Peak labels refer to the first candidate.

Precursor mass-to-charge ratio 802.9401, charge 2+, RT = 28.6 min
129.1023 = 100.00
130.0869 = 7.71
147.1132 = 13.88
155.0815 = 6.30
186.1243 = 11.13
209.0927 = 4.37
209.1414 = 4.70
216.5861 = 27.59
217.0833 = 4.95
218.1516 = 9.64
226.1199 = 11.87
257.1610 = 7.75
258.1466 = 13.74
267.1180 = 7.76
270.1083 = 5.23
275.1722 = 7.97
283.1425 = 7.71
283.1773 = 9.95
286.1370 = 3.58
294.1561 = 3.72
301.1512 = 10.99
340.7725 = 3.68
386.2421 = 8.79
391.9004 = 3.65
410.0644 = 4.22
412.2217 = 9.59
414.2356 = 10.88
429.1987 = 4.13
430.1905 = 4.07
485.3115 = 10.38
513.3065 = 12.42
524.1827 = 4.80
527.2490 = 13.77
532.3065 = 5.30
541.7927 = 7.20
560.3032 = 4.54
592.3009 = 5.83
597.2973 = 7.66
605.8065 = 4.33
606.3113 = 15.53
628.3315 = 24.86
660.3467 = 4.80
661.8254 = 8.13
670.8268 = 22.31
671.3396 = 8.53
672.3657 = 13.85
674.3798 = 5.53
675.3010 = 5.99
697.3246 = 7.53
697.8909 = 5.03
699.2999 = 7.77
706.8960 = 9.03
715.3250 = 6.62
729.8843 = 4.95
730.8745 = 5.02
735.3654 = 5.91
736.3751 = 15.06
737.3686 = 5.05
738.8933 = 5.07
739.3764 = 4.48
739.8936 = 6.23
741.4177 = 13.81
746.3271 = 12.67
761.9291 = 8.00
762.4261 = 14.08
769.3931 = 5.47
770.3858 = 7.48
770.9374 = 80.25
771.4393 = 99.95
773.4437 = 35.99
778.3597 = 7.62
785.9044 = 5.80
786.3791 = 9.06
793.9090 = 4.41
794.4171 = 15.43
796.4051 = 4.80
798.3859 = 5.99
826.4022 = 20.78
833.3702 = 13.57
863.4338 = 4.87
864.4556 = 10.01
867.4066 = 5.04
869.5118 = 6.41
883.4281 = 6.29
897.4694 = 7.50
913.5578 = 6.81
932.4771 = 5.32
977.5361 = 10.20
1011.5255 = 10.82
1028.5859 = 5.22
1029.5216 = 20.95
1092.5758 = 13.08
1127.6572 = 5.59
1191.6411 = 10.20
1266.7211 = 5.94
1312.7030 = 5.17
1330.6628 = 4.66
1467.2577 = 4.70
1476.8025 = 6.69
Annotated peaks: 147.11 y1 +K, 275.17 y2 +Q, 532.31 y5 +GTV, 736.38 y7 +GM[Oxidation], 864.46 y8 +K, 977.54 y9 +I, 1092.58 y10 +D, 1191.64 y11 +V, 738.89 y14^2 +GDI, 186.12 b2 +KG, 301.15 b3 +D, 414.24 b4 +I, 513.31 b5 +V, 628.33 b6 +D, 741.42 b7 +I, 869.51 b8 +K, 729.88 b14^2, 129.10 y1-18, 130.09 y1-17, 257.16 y2-18, 258.15 y2-17, 672.37 y7-64, 706.90 y14-64^2, 283.14 b3-18, 1312.70 b13-18, 386.24 a4, 485.31 a5, 770.94 p-64^2, 794.42 p-17^2, 771.44 p-64^2 iso1
Top candidate: KGDIVDIKGM[Oxidation]GTVQK, probability 0.99
PTMs: oxidation on M10; Molecular formula: C68H121N19O23S; Share of listed intensity explained: 50%; Bond coverage: 11 of 14; Protein's organism: Mus musculus; Order not shown by the fragments: G9-M10, G11-V13

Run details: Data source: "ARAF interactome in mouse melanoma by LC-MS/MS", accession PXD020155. Material from Mus musculus was analysed. Sample conditions: strain: NRAS-mutated mouse melanoma cells; material: cultured melanoma cells; medium: HAM F-12 with 10% fetal bovine serum; extract: anti-ARAF immunoprecipitation, on-bead tryptic digest. Proteolytic enzyme: trypsin. Measured on Q Exactive HF-X (HCD).